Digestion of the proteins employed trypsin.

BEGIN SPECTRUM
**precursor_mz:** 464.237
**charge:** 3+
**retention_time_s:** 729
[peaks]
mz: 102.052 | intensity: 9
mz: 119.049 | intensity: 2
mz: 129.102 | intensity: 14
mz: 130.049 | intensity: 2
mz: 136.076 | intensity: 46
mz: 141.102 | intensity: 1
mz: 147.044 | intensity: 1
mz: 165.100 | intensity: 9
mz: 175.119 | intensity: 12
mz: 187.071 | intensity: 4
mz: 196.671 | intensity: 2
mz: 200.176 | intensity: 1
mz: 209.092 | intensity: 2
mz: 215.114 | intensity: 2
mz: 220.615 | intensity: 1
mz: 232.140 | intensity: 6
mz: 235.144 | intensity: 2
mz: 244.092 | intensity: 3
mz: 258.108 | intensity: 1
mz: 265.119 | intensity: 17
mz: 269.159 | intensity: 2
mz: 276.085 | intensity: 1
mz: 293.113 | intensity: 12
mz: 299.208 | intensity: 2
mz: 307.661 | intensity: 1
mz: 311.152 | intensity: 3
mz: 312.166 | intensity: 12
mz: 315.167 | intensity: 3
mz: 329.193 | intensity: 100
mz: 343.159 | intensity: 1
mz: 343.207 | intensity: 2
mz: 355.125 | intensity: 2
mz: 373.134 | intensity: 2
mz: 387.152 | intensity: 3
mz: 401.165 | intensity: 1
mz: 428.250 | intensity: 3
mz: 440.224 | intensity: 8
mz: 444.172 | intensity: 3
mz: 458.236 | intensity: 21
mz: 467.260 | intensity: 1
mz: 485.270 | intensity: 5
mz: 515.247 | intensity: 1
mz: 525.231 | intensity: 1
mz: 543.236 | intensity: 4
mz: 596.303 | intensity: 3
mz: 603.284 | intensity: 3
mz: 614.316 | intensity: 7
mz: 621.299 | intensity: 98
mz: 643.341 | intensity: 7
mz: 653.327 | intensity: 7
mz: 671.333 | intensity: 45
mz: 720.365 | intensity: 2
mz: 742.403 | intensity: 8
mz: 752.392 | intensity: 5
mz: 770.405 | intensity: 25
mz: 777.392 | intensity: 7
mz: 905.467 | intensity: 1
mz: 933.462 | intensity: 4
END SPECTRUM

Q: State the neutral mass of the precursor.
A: 1389.689 Da = 3 × (m/z − 1.00728).

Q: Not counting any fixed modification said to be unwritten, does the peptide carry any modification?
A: No modifications to list.

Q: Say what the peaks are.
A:
mz,ion
175.12,y1
232.14,y2
329.19,y3
165.10,y3^2
458.24,y4
621.30,y5
311.15,y5^2
720.37,y6
777.39,y7
299.21,b3
428.25,b4
485.27,b5
614.32,b6
307.66,b6^2
671.33,b7
770.41,b8
933.46,b9
215.11,y2-NH3
312.17,y3-NH3
440.22,y4-H2O
220.62,y4-H2O^2
603.28,y5-H2O
141.10,b3-H2O^2
467.26,b5-H2O
596.30,b6-H2O
653.33,b7-H2O
752.39,b8-H2O
200.18,a2
643.34,a7
905.47,a9
187.07,int EG
244.09,int GEG
258.11,int AEG
265.12,int YE-CO
293.11,int YE
343.16,int GEGV
373.13,int EGEG
387.15,int AEGE
136.08,imm(Y)

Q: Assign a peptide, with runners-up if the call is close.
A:
1) KVAEGEGVYEPGR (0.99)